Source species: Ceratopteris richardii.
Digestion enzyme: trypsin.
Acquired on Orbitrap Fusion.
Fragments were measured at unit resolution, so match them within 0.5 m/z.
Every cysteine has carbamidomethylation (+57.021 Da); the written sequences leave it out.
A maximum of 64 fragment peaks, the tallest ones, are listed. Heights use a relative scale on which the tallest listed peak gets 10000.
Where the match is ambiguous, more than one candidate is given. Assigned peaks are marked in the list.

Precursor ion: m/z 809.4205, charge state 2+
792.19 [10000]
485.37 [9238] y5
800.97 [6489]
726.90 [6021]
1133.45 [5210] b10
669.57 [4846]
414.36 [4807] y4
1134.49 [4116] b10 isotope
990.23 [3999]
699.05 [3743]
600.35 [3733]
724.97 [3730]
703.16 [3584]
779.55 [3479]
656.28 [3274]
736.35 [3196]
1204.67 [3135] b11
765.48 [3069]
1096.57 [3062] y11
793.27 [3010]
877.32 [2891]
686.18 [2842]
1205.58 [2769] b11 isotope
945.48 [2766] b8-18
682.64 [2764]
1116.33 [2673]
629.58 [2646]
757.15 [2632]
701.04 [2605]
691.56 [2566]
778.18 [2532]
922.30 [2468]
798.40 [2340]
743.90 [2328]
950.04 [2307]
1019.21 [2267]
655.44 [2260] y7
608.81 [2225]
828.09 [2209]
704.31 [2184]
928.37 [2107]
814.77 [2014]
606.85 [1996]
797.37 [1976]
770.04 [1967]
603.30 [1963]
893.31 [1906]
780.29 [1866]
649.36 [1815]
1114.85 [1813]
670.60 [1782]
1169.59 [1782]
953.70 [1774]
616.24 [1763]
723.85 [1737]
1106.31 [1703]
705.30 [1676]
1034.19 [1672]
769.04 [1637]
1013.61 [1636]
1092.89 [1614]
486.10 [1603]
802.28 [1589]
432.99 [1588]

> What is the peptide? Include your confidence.
FVDCLQEAGIAPGIK 99%